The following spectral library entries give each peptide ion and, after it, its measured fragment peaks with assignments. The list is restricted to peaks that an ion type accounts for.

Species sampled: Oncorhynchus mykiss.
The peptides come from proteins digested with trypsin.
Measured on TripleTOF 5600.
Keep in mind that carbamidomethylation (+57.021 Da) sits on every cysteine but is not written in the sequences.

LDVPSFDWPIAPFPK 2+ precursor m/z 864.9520
• 229.121 ... 35 [b2]
• 244.166 ... 65 [y2]
• 391.235 ... 20 [y3]
• 488.284 ... 96 [y4]
• 559.331 ... 34 [y5]
• 769.456 ... 100 [y7]
• 1070.563 ... 40 [y9]
• 1304.678 ... 30 [y11]
• 1401.730 ... 80 [y12]
Assignment confidence: high, 99%